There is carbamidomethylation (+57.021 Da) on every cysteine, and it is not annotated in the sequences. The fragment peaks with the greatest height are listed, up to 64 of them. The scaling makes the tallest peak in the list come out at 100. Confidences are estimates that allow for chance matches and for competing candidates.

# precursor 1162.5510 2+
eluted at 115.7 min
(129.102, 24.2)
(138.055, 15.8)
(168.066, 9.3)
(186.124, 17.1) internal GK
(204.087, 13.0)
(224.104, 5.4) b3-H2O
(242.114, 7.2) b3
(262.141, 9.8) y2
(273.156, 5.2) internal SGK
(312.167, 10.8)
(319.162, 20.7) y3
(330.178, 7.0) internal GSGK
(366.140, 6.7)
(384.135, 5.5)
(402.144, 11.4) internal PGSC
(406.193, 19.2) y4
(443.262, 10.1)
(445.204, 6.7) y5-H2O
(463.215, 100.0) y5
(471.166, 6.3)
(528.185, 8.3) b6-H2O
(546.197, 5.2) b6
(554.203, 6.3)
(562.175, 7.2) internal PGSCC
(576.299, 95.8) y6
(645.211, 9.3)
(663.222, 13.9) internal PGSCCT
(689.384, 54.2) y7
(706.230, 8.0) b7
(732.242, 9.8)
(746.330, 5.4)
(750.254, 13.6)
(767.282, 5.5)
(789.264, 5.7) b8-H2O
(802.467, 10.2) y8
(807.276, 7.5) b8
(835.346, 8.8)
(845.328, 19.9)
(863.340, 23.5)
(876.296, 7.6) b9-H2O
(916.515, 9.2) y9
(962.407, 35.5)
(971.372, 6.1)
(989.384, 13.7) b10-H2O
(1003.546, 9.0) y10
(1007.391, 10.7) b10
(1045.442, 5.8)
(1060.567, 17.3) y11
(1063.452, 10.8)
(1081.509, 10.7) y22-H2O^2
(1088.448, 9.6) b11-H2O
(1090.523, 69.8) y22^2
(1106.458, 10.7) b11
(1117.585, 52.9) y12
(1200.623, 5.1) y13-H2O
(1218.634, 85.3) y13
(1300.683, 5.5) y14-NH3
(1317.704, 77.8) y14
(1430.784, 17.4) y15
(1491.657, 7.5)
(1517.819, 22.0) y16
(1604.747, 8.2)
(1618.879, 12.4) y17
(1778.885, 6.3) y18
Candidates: {"GSPGSCCTSIVTGGSNIILGSGKD": "99%"}
Modifications: only the fixed ones
Precursor mass error: +3.9 ppm
Source protein: Keratin, type II cytoskeletal 78 (KRT78, Q8N1N4)
Residues: 462-485
Taxon: Homo sapiens
Order not shown by the fragments: G1-S2, G4-C6, K23-D24

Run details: The material is from Homo sapiens. Fragmentation type: HCD.